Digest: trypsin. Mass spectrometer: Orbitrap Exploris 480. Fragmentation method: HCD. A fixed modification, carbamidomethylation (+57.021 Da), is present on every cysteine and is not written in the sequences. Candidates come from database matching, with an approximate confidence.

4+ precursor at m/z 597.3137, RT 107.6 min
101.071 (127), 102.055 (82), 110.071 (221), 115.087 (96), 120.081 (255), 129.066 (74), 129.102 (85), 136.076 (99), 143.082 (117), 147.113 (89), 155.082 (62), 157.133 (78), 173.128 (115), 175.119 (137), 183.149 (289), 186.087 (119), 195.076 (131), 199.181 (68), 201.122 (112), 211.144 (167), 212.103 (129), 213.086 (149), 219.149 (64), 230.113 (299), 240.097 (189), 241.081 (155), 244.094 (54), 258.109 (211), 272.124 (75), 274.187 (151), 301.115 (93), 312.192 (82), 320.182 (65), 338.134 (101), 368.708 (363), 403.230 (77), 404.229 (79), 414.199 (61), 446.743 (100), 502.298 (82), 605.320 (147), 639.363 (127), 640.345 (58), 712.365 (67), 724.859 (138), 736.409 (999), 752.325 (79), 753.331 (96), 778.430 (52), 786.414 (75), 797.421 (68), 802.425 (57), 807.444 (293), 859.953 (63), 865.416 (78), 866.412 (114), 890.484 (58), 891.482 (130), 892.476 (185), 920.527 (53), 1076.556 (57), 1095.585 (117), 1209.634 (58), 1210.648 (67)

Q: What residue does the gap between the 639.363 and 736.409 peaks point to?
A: The distance between the peaks is 97.046, which fits the residue mass of proline (P), 97.053.

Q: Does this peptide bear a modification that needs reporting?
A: Nope.

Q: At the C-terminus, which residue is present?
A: R = arginine.

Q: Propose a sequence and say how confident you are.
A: QEPLTVFHSALENIAPHVEVR (strong)

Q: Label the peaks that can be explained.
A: 736.409 (y6), 368.708 (y6(2+)), 230.113 (a2), 807.444 (y7), 183.149 (PL-CO internal), 120.081 (immonium F), 110.071 (immonium H), 258.109 (b2), 240.097 (b2-H2O), 211.144 (PL internal), 241.081 (b2-NH3), 274.187 (y2), 724.859 (b13-H2O(2+)), 175.119 (y1), 639.363 (y5), 101.071 (a1), 173.128 (TV-CO internal), 201.122 (TV internal), 338.134 (b3-NH3), 502.298 (y4), 102.055 (immonium E), 312.192 (PLT internal), 404.229 (y7(2+)), 403.230 (y3), 786.414 (y14(2+)), 797.421 (b7-H2O), 320.182 (y5(2+)), 859.953 (y15(2+)), 640.345 (y17(3+)), 244.094 (EN internal), 920.527 (y8)
Probable co-eluting peptide: AAEAAIANPLLDDISM[+15.9949]R [z=3] - 143.082 (b2), 272.124 (b3), 414.199 (b5), 712.365 (b8), 752.325 (y6)